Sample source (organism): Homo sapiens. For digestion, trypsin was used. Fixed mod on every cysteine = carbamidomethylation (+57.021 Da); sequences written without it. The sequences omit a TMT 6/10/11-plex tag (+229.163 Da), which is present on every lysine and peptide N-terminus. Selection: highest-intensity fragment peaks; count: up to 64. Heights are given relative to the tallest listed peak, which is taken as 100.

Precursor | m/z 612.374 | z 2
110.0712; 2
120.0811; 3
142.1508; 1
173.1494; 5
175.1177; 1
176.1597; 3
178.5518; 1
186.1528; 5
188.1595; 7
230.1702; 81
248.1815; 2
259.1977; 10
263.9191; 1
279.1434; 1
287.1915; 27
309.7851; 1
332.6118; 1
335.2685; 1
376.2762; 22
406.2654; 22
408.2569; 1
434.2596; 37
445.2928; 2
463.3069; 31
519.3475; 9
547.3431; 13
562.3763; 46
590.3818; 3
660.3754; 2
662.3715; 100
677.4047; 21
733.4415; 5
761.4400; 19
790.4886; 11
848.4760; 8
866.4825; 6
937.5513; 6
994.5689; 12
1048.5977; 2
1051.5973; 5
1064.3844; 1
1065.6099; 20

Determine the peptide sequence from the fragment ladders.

Precursor m/z 612.374, charge 2+, neutral mass 1222.733 Da.

y ladder (C-terminus first), start = water + proton (19.018):
y1 376.2762: +357.2584 = K(+229.16)
y2 463.3069: +87.0307 = S
y3 562.3763: +99.0694 = V
y4 677.4047: +115.0284 = D
y5 790.4886: +113.0839 = L/I
y6 937.5513: +147.0627 = F
Step from the last y ion to MH+: 286.19 = G with the terminal +229.16

The b series goes from the N-terminus, and its starting value is a proton (1.007):
b1 287.1915: +286.1842 = G with the terminal +229.16
b2 434.2596: +147.0681 = F
b3 547.3431: +113.0835 = L/I
b4 662.3715: +115.0284 = D
b5 761.4400: +99.0685 = V
b6 848.4760: +87.0360 = S
Gap between the last b ion and the whole peptide (MH+, less water): 357.25 = K(+229.16)

The peptide in the match is GFIDVSK, at 1222.733 Da by calculation. Note that the steps do not separate L from I.

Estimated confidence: high, 99%
Fragment assignments: [(662.3715, "b4"), (230.1702, "tag ion"), (562.3763, "y3"), (434.2596, "b2"), (463.3069, "y2"), (287.1915, "b1"), (406.2654, "a2"), (376.2762, "y1"), (677.4047, "y4"), (761.4400, "b5"), (547.3431, "b3"), (790.4886, "y5"), (259.1977, "a1"), (519.3475, "a3"), (848.4760, "b6"), (937.5513, "y6"), (733.4415, "a5"), (120.0811, "Imm-F"), (445.2928, "y2-H2O"), (660.3754, "y4-NH3")]